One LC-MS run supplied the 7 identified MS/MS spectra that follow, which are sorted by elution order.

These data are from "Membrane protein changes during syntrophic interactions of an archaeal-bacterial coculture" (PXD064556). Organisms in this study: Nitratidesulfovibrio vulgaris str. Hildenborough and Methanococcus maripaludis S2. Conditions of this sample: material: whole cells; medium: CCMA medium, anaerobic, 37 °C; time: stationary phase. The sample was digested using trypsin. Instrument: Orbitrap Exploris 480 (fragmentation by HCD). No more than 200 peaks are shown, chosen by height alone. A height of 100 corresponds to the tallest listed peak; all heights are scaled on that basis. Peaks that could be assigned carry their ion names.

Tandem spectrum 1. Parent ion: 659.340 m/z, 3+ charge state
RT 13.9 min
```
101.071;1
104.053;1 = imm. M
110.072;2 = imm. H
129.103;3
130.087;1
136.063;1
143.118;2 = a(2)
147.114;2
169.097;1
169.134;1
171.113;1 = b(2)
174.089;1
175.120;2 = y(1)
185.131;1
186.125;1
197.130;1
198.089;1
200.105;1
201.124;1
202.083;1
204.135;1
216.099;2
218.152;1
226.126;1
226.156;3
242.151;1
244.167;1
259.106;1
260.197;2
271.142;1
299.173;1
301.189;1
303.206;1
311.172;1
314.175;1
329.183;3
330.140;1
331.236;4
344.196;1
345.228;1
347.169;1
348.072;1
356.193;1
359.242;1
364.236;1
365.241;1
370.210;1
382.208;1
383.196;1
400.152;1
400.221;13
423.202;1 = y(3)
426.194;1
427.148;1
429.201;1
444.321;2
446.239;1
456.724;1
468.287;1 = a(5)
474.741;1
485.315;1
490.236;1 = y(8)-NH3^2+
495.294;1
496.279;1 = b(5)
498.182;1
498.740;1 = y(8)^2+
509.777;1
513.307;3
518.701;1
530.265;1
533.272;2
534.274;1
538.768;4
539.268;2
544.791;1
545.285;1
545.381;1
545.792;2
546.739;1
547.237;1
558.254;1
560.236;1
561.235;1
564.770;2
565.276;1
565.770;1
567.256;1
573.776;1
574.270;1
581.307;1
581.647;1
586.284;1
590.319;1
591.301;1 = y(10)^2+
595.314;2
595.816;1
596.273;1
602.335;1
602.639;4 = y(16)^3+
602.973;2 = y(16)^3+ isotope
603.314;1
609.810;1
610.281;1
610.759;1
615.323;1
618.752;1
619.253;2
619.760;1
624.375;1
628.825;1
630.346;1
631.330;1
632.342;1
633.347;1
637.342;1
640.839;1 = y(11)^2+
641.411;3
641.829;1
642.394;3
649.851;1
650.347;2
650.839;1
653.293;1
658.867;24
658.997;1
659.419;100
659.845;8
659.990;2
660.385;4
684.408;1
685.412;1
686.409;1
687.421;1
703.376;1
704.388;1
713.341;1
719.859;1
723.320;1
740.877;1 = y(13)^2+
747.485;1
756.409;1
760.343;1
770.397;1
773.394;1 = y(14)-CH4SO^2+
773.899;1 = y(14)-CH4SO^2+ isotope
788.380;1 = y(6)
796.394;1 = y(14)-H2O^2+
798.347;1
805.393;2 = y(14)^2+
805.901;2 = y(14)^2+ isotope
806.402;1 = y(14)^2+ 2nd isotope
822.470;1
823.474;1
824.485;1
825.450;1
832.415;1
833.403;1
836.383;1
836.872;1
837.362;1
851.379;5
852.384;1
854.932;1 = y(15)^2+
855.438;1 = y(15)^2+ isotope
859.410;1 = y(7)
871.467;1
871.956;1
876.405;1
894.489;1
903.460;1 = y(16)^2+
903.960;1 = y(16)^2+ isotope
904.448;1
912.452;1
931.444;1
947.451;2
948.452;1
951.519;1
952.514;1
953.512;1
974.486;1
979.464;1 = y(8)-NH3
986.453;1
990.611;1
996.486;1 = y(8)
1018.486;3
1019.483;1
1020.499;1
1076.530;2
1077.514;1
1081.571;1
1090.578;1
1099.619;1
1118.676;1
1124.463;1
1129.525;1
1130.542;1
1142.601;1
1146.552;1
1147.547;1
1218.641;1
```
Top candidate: AVPVEEAVGKHALHDM(ox)TR - 0.90
Matched intensity: 8%
Probably co-isolated: VAQADEAVSVGDR, charge 2, m/z 658.83; its peaks: 299.173 [b(3)], 347.169 [y(3)], 370.210 [b(4)], 446.239 [y(4)], 533.272 [y(5)], 632.342 [y(6)], 703.376 [y(7)], 832.415 [y(8)], 947.451 [y(9)], 1018.486 [y(10)], 1146.552 [y(11)]

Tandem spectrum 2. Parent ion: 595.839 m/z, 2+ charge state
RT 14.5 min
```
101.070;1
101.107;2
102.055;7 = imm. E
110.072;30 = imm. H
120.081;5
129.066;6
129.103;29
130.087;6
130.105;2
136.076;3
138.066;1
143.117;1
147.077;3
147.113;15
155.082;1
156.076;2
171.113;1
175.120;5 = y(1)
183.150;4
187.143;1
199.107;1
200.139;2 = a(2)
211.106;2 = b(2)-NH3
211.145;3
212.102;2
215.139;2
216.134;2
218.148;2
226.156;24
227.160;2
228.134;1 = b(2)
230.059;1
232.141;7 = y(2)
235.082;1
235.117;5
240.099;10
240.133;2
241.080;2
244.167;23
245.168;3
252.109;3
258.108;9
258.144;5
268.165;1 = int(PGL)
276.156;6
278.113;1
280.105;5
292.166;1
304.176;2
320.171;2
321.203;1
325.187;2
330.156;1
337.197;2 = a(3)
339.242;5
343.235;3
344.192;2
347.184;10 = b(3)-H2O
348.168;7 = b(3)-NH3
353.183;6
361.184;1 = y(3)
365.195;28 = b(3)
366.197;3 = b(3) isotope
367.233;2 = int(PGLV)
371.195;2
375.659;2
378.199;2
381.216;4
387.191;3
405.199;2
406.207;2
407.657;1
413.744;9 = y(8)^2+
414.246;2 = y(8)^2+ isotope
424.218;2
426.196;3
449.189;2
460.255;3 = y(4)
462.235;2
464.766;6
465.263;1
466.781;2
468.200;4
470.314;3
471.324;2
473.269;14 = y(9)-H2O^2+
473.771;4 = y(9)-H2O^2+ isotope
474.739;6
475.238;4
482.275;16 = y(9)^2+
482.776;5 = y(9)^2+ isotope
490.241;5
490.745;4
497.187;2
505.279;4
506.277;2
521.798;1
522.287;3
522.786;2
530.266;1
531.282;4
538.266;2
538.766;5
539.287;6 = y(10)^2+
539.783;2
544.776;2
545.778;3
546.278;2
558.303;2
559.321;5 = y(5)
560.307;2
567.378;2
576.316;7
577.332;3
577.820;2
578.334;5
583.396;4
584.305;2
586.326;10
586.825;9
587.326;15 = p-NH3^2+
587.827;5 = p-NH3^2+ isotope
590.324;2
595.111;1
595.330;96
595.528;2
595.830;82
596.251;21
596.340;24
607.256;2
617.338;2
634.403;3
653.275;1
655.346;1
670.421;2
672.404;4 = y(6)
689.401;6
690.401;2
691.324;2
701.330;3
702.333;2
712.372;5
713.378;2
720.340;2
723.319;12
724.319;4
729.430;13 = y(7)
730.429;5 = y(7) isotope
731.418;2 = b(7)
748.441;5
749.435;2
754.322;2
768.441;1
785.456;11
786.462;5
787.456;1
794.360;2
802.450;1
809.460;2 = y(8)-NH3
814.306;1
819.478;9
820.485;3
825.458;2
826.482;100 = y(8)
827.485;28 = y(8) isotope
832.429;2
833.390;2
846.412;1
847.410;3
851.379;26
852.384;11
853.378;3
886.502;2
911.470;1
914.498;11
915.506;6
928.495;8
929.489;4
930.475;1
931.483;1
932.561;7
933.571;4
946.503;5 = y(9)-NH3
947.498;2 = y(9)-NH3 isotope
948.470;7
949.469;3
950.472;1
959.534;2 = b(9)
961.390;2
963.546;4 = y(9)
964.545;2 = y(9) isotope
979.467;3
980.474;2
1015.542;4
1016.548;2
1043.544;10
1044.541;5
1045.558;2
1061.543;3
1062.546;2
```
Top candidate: LNHPGLVVEGR - 0.99
Matched intensity: 30%

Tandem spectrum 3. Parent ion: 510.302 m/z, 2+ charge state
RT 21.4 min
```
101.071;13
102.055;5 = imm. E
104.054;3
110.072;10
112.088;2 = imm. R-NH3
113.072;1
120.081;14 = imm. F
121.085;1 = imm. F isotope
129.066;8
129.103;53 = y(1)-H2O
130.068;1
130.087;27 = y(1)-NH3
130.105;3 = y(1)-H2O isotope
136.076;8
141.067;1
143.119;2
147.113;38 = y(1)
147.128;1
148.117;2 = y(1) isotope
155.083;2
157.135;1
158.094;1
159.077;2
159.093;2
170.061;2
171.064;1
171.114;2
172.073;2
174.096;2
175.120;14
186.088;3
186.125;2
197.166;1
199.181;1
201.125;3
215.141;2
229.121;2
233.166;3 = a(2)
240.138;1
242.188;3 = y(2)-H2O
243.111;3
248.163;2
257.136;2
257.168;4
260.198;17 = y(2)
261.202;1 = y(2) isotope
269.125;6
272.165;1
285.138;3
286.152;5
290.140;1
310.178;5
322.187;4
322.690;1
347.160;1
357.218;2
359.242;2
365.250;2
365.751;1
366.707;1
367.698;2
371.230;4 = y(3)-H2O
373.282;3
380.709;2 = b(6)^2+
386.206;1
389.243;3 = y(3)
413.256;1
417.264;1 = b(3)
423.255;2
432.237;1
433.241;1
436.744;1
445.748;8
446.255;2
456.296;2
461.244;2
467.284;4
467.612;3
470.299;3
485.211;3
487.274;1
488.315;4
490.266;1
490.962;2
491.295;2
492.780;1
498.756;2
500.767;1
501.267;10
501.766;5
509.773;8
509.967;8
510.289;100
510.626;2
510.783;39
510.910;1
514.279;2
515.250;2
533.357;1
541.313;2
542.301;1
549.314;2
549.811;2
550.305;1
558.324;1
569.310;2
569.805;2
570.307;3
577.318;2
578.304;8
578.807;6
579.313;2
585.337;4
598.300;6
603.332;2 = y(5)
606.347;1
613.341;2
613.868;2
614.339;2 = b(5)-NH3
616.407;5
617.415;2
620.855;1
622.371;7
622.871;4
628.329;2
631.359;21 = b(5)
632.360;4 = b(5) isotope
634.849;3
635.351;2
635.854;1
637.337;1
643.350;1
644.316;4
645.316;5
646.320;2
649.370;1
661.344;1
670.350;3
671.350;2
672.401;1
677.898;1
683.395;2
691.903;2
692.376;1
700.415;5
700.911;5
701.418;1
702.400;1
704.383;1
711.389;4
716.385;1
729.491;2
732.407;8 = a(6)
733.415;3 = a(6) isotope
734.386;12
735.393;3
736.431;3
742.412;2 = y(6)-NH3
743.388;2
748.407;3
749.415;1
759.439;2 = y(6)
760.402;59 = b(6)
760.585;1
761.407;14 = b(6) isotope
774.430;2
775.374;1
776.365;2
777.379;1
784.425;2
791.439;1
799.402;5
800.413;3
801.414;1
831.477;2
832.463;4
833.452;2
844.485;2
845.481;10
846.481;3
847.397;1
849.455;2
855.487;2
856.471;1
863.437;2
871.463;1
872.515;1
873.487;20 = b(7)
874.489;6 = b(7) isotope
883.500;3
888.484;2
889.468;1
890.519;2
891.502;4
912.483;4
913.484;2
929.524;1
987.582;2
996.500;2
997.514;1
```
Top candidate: FLRVDELK - 0.98
Matched intensity: 35%
Probably co-isolated: GAGVKQEEIKDLLK, charge 3, m/z 509.97; its peaks: 129.066 [b(2)], 186.088 [b(3)], 373.282 [y(3)], 541.313 [b(6)], 616.407 [y(5)], 670.350 [b(7)], 729.491 [y(6)], 799.402 [b(8)], 912.483 [b(9)], 987.582 [y(8)]

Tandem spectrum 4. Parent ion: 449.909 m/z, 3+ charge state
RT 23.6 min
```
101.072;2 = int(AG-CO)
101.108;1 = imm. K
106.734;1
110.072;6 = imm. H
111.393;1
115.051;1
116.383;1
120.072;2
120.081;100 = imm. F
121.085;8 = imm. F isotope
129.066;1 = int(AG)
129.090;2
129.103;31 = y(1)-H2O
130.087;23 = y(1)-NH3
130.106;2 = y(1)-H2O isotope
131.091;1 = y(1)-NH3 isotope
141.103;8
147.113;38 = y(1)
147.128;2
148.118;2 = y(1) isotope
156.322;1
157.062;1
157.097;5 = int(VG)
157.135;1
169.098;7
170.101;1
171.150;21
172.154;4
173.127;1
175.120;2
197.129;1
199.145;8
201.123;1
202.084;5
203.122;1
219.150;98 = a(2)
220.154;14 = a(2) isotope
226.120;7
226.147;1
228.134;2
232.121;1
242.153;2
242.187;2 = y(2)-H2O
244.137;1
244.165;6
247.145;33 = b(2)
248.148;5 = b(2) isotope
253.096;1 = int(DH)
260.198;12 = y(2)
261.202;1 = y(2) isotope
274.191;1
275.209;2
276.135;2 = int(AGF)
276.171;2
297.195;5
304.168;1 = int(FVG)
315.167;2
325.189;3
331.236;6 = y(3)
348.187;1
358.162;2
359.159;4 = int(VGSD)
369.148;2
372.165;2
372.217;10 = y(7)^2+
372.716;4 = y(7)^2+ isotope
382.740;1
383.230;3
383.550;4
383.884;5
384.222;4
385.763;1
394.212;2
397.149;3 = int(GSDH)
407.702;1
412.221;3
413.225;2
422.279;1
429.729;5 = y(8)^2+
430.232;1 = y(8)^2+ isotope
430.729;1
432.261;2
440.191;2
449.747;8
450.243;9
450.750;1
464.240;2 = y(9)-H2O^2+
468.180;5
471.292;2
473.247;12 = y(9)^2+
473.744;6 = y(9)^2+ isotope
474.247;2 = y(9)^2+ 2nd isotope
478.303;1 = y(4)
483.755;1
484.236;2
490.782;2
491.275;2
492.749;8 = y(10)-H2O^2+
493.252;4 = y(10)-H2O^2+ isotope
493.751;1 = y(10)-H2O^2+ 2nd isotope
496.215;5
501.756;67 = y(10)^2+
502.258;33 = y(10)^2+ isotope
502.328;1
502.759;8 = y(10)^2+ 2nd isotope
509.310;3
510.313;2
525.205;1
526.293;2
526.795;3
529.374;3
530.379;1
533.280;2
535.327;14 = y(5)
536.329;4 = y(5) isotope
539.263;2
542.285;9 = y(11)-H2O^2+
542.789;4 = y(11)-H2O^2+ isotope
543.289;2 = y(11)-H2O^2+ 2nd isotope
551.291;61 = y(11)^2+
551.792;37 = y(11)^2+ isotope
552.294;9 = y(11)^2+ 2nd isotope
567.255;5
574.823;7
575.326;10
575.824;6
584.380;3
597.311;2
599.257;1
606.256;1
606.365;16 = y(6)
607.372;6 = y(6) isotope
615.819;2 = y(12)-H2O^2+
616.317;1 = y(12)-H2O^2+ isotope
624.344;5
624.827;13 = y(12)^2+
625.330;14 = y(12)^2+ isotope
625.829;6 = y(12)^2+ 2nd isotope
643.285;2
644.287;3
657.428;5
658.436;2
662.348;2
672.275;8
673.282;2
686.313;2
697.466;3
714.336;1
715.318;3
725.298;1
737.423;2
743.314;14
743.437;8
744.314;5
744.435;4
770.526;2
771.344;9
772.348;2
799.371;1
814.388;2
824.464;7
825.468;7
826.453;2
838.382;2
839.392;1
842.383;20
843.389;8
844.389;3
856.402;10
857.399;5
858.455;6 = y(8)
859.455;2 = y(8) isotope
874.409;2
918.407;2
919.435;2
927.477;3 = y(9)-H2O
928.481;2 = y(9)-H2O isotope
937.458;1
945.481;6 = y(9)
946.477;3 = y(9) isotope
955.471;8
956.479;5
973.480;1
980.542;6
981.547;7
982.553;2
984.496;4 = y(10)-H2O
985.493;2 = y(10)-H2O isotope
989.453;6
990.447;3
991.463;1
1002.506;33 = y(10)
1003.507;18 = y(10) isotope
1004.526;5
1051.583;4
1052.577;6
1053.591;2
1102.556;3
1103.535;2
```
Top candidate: VFVGSDHAGFALK - 0.99
Matched intensity: 65%
Probably co-isolated: VVPAGVSLDSFKK, charge 3, m/z 449.60; its peaks: 199.145 [b(2)], 275.209 [y(2)], 422.279 [y(3)], 509.310 [y(4)], 737.423 [y(6)], 980.542 [y(9)], 1051.583 [y(10)]

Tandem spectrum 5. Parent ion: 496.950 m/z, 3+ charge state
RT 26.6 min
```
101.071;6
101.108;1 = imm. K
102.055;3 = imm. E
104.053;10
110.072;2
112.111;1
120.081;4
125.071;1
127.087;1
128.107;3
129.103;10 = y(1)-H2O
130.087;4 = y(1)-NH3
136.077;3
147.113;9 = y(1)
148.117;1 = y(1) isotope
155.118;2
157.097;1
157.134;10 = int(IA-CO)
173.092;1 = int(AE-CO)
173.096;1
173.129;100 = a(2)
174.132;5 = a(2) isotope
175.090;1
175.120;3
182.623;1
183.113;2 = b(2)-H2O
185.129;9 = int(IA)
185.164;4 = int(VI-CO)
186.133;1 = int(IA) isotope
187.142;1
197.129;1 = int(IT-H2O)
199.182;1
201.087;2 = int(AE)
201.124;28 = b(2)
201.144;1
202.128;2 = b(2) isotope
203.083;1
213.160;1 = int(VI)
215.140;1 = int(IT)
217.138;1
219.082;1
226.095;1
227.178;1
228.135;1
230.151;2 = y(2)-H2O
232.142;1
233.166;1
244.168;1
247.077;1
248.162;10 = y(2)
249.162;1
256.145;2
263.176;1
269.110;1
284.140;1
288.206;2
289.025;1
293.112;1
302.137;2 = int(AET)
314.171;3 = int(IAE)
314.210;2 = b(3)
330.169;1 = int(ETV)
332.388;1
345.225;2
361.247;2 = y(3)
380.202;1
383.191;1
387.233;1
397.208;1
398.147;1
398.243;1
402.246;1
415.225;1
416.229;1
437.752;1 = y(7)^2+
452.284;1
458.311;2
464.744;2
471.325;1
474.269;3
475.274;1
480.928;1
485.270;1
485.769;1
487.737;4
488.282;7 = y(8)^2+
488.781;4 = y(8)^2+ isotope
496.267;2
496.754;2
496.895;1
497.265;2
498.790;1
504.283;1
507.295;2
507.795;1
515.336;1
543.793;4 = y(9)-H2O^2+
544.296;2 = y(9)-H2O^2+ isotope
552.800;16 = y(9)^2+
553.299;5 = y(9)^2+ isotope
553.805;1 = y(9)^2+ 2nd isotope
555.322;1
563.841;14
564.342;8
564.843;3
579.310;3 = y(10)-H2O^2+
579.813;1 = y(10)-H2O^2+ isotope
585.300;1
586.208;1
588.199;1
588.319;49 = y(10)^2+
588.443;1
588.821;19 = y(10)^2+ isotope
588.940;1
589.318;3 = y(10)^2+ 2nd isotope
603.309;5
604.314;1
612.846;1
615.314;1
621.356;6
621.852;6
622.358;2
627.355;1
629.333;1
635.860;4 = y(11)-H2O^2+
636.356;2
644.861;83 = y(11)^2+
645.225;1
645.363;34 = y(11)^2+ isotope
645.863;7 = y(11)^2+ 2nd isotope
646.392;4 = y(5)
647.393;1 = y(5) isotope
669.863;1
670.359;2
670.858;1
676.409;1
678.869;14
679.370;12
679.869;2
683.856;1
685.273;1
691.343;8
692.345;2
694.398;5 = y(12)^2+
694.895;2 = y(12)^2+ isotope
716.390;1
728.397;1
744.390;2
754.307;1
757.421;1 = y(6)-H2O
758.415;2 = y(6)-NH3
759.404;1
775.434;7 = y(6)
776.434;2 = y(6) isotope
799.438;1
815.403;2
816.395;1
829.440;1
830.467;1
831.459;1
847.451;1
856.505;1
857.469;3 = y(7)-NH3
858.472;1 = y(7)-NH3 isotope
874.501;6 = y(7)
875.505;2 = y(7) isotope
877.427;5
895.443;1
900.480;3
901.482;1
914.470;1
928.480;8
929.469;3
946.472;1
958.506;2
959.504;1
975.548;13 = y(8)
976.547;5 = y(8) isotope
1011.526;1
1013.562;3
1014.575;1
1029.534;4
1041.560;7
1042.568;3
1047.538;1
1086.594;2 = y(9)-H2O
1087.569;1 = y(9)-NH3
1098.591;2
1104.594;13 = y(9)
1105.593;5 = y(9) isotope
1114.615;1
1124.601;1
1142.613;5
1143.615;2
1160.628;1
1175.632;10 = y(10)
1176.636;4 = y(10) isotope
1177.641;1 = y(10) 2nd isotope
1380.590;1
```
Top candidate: TVIAETVEREITK - 0.99
Matched intensity: 67%

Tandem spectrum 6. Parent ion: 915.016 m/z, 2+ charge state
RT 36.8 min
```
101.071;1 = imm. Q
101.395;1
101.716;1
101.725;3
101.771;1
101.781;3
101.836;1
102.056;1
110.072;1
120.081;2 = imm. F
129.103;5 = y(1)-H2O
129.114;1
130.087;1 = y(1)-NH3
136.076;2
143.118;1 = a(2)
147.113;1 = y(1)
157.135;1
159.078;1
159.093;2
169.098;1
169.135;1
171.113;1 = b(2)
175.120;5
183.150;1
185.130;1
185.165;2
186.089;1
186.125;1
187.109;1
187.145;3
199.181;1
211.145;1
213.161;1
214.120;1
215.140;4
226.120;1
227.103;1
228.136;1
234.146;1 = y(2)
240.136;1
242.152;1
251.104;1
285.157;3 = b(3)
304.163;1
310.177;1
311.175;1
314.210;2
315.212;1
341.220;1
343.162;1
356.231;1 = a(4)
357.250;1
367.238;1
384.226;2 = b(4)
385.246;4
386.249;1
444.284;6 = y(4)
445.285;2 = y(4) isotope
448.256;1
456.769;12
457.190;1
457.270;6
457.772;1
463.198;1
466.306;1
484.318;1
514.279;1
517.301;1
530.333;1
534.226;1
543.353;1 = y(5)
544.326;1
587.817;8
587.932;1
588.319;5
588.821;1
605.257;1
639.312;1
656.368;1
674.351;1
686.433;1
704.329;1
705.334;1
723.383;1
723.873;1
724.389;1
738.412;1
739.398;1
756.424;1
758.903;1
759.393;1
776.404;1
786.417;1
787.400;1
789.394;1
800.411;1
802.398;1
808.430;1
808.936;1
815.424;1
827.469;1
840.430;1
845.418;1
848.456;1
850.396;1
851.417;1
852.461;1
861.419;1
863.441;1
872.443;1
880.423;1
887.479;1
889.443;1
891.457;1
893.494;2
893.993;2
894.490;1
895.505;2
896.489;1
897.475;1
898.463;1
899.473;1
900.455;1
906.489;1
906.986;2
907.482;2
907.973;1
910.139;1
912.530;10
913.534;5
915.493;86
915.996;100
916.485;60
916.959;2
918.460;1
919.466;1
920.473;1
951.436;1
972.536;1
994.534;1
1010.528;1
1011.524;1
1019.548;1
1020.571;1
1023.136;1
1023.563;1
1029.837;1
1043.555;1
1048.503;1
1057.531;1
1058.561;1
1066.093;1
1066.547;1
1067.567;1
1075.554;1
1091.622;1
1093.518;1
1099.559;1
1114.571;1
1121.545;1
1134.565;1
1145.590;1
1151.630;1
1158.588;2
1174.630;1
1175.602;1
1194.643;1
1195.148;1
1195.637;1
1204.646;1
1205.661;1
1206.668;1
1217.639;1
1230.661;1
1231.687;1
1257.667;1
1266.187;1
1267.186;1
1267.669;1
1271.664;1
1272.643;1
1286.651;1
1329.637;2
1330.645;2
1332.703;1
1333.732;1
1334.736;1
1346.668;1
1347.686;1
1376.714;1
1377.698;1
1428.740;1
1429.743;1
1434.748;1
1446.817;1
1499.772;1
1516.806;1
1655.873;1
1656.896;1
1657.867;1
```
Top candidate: AVNVIQNADTIFVPISK - 0.90
Matched intensity: 6%
Probably co-isolated: TIVAVGDFDPERLIER, charge 2, m/z 915.50; its peaks: 175.120 [y(1)], 215.140 [b(2)], 304.163 [y(2)], 314.210 [b(3)], 385.246 [b(4)], 484.318 [b(5)], 530.333 [y(4)], 656.368 [b(7)], 686.433 [y(5)], 912.530 [y(7)], 918.460 [b(9)], 1174.630 [y(9)], 1346.668 [y(11)], 1655.873 [b(15)]

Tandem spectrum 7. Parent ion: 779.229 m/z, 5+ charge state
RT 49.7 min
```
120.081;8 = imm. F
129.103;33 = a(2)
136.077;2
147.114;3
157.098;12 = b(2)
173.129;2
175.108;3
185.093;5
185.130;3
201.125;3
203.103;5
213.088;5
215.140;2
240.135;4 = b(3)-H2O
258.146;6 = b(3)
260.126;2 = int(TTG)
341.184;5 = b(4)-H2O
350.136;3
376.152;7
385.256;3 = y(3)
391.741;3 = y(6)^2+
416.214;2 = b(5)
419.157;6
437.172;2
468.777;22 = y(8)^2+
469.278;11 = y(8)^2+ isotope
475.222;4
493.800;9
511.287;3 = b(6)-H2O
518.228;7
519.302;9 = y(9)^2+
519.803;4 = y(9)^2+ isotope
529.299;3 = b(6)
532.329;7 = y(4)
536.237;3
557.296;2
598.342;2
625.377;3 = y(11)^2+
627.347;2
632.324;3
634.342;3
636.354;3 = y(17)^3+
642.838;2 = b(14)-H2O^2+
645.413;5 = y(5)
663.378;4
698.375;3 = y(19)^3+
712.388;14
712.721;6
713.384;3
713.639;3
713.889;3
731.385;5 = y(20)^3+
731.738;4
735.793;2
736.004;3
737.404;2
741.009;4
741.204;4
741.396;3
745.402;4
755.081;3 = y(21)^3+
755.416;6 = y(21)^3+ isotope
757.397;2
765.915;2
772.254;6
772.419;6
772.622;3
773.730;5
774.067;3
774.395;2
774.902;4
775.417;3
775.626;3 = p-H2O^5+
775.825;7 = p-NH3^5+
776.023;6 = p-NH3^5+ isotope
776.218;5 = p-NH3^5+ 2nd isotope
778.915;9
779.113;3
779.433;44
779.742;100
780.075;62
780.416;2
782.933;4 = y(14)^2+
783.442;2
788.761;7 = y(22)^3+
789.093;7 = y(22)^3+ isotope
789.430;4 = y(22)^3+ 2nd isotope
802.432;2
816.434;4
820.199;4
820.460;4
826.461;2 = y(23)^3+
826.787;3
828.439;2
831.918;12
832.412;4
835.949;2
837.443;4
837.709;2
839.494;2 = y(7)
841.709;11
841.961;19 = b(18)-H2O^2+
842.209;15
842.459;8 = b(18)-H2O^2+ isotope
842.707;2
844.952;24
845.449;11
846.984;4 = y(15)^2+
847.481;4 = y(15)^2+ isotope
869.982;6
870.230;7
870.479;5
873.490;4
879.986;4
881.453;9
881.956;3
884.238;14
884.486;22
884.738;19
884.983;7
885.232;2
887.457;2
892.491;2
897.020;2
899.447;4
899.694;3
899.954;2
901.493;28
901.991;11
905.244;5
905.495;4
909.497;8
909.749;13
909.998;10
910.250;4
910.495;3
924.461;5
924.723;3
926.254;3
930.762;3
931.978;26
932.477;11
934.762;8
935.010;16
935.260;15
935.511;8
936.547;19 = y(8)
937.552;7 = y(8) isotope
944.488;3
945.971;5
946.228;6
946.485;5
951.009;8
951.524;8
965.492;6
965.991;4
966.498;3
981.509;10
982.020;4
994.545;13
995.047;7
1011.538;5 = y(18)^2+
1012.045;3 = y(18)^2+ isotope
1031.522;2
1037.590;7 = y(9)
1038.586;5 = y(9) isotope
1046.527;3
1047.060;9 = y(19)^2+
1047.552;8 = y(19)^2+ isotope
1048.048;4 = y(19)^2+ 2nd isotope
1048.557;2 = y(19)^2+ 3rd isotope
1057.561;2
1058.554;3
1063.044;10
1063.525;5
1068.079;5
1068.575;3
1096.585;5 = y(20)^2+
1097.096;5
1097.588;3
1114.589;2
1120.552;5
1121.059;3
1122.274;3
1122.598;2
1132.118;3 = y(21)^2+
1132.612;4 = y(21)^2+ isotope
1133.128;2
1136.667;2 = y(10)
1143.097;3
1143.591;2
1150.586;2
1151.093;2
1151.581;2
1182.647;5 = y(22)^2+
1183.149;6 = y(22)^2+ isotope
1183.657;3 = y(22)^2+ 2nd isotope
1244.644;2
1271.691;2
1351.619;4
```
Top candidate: GVTTGISAADRATTILTAVADDVKAEDIVTPGHIFPLR - 0.90
Matched intensity: 26%
Probably co-isolated: SDFSVIGTWKDDIKIDAEAVK, charge 3, m/z 779.74; its peaks: 147.114 [y(1)], 350.136 [b(3)], 437.172 [b(4)], 536.237 [b(5)], 632.324 [y(6)], 1351.619 [b(12)]